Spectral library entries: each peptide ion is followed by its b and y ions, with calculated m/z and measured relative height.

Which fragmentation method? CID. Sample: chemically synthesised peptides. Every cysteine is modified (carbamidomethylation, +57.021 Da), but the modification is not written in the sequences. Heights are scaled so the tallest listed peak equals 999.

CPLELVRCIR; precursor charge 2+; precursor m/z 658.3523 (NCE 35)
[258.091, 179] "b2"
[288.203, 351] "y2"
[352.205, 45] "y5++"
[371.175, 709] "b3"
[408.747, 628] "y6++"
[448.234, 378] "y3"
[473.269, 178] "y7++"
[500.217, 603] "b4"
[514.754, 241] "b8++"
[529.811, 338] "y8++"
[571.296, 440] "b9++"
[578.337, 412] "y9++"
[604.335, 968] "y4"
[613.301, 753] "b5"
[703.403, 138] "y5"
[712.370, 176] "b6"
[816.487, 313] "y6"
[868.471, 430] "b7"
[945.530, 149] "y7"
[1028.502, 292] "b8"
[1058.614, 125] "y8"
[1141.586, 999] "b9"

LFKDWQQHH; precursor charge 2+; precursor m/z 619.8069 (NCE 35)
[261.160, 48] "b2"
[275.130, 95] "y4++"
[293.136, 44] "y2"
[368.170, 12] "y5++"
[389.255, 54] "b3"
[421.194, 128] "y3"
[489.731, 999] "y7++"
[504.282, 399] "b4"
[542.272, 110] "b8++"
[549.253, 104] "y4"
[563.265, 559] "y8++"
[690.361, 92] "b5"
[735.332, 452] "y5"
[818.420, 127] "b6"
[850.359, 708] "y6"
[946.478, 107] "b7"
[978.454, 229] "y7"
[1083.537, 468] "b8"
[1125.522, 11] "y8"

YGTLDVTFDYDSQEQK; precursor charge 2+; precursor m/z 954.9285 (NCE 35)
[275.171, 8] "y2"
[322.140, 24] "b3"
[404.214, 26] "y3"
[435.224, 14] "b4"
[506.715, 7] "y8++"
[532.273, 159] "y4"
[550.251, 107] "b5"
[580.249, 5] "y9++"
[619.305, 220] "y5"
[649.319, 128] "b6"
[680.307, 6] "y11++"
[734.332, 212] "y6"
[737.820, 3] "y12++"
[750.367, 80] "b7"
[794.362, 43] "y13++"
[844.886, 39] "y14++"
[873.397, 11] "y15++"
[897.395, 359] "y7"
[897.435, 359] "b8"
[1012.422, 622] "y8"
[1012.462, 622] "b9"
[1159.490, 528] "y9"
[1175.526, 54] "b10"
[1260.538, 999] "y10"
[1290.552, 123] "b11"
[1359.606, 287] "y11"
[1377.584, 22] "b12"
[1474.633, 255] "y12"
[1505.643, 45] "b13"
[1587.717, 32] "y13"
[1634.686, 58] "b14"
[1688.765, 4] "y14"
[1745.786, 18] "y15"
[1762.744, 48] "b15"

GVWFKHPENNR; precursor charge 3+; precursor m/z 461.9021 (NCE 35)
[145.085, 1] "y2++"
[157.097, 38] "b2"
[175.119, 4] "y1"
[202.106, 1] "y3++"
[289.162, 10] "y2"
[315.154, 422] "y5++"
[343.176, 24] "b3"
[378.203, 16] "b6++"
[383.683, 73] "y6++"
[403.205, 58] "y3"
[426.729, 5] "b7++"
[447.731, 63] "y7++"
[490.245, 11] "b4"
[491.251, 23] "b8++"
[521.265, 172] "y8++"
[532.247, 39] "y4"
[548.272, 2] "b9++"
[605.294, 8] "b10++"
[614.305, 999] "y9++"
[618.340, 8] "b5"
[629.300, 129] "y5"
[663.839, 2] "y10++"
[755.399, 18] "b6"
[766.359, 73] "y6"
[894.454, 6] "y7"
[1041.522, 1] "y8"

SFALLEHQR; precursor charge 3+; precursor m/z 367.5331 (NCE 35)
[175.119, 1] "y1"
[220.622, 4] "y3++"
[235.108, 136] "b2"
[285.143, 4] "y4++"
[303.178, 5] "y2"
[306.145, 17] "b3"
[341.685, 48] "y5++"
[398.227, 103] "y6++"
[419.229, 4] "b4"
[433.746, 999] "y7++"
[440.236, 8] "y3"
[507.280, 32] "y8++"
[532.313, 1] "b5"
[569.279, 9] "y4"
[661.356, 1] "b6"
[682.363, 8] "y5"
[795.447, 1] "y6"
[798.414, 1] "b7"
[866.484, 1] "y7"

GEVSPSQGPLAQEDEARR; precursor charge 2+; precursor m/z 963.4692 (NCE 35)
[286.140, 3] "b3"
[331.220, 5] "y2"
[373.172, 12] "b4"
[402.257, 48] "y3"
[470.225, 5] "b5"
[531.300, 248] "y4"
[544.278, 7] "y9++"
[557.257, 6] "b6"
[592.805, 23] "y10++"
[621.315, 71] "y11++"
[646.327, 64] "y5"
[685.315, 36] "b7"
[685.345, 36] "y12++"
[728.861, 44] "y13++"
[742.337, 20] "b8"
[775.369, 14] "y6"
[777.387, 171] "y14++"
[820.903, 137] "y15++"
[839.389, 14] "b9"
[870.437, 999] "y16++"
[876.413, 3] "b17++"
[903.428, 17] "y7"
[934.958, 34] "y17++"
[952.473, 10] "b10"
[974.465, 11] "y8"
[1023.511, 108] "b11"
[1087.549, 4] "y9"
[1151.569, 21] "b12"
[1184.602, 25] "y10"
[1241.623, 32] "y11"
[1280.612, 34] "b13"
[1369.682, 3] "y12"
[1395.639, 137] "b14"
[1456.714, 3] "y13"
[1524.681, 15] "b15"
[1553.767, 9] "y14"
[1595.718, 2] "b16"
[1739.867, 1] "y16"
[1751.819, 79] "b17"

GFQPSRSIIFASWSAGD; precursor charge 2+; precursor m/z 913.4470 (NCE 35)
[262.103, 8] "y3"
[333.156, 23] "b3"
[349.135, 39] "y4"
[437.233, 26] "b8++"
[517.241, 23] "b5"
[535.215, 84] "y5"
[567.309, 11] "b10++"
[622.247, 157] "y6"
[646.343, 39] "b12++"
[655.330, 27] "y12++"
[673.342, 63] "b6"
[693.284, 102] "y7"
[698.846, 53] "y13++"
[739.383, 77] "b13++"
[747.373, 112] "y14++"
[760.374, 71] "b7"
[782.899, 218] "b14++"
[811.402, 133] "y15++"
[818.418, 176] "b15++"
[840.352, 350] "y8"
[846.928, 538] "b16++"
[873.458, 312] "b8"
[884.936, 999] "y16++"
[953.436, 144] "y9"
[986.542, 455] "b9"
[1066.520, 53] "y10"
[1133.610, 203] "b10"
[1153.552, 33] "y11"
[1204.647, 300] "b11"
[1291.679, 147] "b12"
[1309.654, 20] "y12"
[1396.686, 13] "y13"
[1477.759, 104] "b13"
[1493.738, 56] "y14"
[1564.791, 16] "b14"
[1621.797, 2] "y15"

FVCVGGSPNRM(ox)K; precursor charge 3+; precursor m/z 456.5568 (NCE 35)
[147.113, 1] "y1"
[147.578, 1] "y2++"
[247.144, 88] "b2"
[282.650, 1] "y4++"
[294.148, 1] "y2"
[331.176, 3] "y5++"
[374.692, 29] "y6++"
[403.203, 10] "y7++"
[407.175, 49] "b3"
[431.714, 96] "y8++"
[450.249, 47] "y3"
[481.248, 79] "y9++"
[506.243, 10] "b4"
[561.263, 999] "y10++"
[563.265, 97] "b5"
[564.292, 6] "y4"
[610.797, 63] "y11++"
[611.279, 63] "b11++"
[620.286, 3] "b6"
[661.345, 3] "y5"
[707.318, 1] "b7"
[805.398, 1] "y7"
[862.420, 1] "y8"
[961.488, 1] "y9"

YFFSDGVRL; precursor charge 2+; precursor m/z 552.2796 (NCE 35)
[280.164, 1] "y5++"
[288.203, 101] "y2"
[311.139, 417] "b2"
[387.271, 17] "y3"
[397.214, 42] "y7++"
[444.293, 143] "y4"
[458.207, 113] "b3"
[470.748, 20] "y8++"
[486.732, 167] "b8++"
[545.239, 1] "b4"
[559.320, 93] "y5"
[646.352, 340] "y6"
[660.266, 70] "b5"
[717.288, 7] "b6"
[793.420, 999] "y7"
[816.356, 49] "b7"
[940.489, 32] "y8"
[972.457, 20] "b8"

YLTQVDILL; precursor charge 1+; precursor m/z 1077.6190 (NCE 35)
[378.202, 17] "b3"
[473.297, 18] "y4"
[506.261, 48] "b4"
[572.365, 14] "y5"
[605.329, 106] "b5"
[700.424, 22] "y6"
[720.356, 183] "b6"
[801.472, 83] "y7"
[833.440, 845] "b7"
[946.524, 999] "b8"

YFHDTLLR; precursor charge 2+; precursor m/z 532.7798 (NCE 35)
[175.119, 22] "y1"
[288.203, 14] "y2"
[309.184, 1] "y5++"
[311.139, 31] "b2"
[332.640, 1] "b5++"
[377.714, 999] "y6++"
[389.182, 1] "b6++"
[401.287, 24] "y3"
[445.724, 2] "b7++"
[448.198, 115] "b3"
[451.248, 151] "y7++"
[502.335, 133] "y4"
[563.225, 35] "b4"
[617.362, 303] "y5"
[664.273, 8] "b5"
[754.421, 302] "y6"
[777.357, 12] "b6"
[890.441, 22] "b7"
[901.489, 10] "y7"